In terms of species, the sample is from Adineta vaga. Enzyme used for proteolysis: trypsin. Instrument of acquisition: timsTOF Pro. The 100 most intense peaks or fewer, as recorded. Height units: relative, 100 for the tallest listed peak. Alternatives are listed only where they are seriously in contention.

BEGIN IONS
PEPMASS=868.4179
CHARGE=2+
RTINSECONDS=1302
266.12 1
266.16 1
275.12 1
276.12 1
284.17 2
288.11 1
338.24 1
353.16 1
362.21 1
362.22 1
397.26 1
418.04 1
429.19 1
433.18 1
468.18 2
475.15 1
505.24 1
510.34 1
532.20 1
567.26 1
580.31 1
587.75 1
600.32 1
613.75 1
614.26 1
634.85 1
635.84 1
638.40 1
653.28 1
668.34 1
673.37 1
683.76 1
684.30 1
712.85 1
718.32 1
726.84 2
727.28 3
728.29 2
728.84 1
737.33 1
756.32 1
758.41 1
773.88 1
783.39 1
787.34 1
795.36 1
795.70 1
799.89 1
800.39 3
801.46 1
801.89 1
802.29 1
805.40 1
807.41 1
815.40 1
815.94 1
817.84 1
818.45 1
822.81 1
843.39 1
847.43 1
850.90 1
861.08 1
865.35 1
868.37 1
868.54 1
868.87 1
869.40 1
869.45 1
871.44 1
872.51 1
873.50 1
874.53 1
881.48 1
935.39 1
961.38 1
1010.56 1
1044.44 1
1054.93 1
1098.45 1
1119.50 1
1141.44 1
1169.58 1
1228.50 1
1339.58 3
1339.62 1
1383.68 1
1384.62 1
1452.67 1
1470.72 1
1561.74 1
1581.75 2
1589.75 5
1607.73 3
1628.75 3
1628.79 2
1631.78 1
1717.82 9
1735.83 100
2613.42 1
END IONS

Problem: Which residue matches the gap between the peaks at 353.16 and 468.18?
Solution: The distance between the peaks is 115.02, which fits the residue mass of aspartate (D), 115.03.

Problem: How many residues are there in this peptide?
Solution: Number of residues: 14.

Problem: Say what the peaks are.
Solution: 284.17 y(2) +HK, 397.26 y(3) +L, 510.34 y(4) +I, 638.40 y(5) +Q, 801.46 y(6) +Y, 872.51 y(7) +A, 1169.58 y(9) +C(cam)H, 1383.68 y(11) +DV, 1470.72 y(12) +S, 799.89 y(13)^2 +Q, 266.12 b(2) +HQ, 353.16 b(3) +S, 468.18 b(4) +D, 567.26 b(5) +V, 727.28 b(6) +C(cam), 935.39 b(8) +HA, 1098.45 b(9) +Y, 613.75 b(10)^2 +Q, 1339.58 b(11) +I, 1452.67 b(12) +L, 726.84 b(12)^2, 1589.75 b(13) +H, 795.36 b(13)^2, 266.16 y(2)-18, 1581.75 y(13)-17, 718.32 b(12)-17^2, 1561.74 a(13), 1735.83 precursor, 614.26 b(10)^2 M+1, 728.29 b(6) M+1

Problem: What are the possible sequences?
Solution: HQSDVC(cam)HAYQILHK
Confidence in the match: confident

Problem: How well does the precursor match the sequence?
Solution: The calculated value is m/z 868.4203, and the resulting error is -2.7 ppm.

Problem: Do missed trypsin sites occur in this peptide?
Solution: Zero missed sites.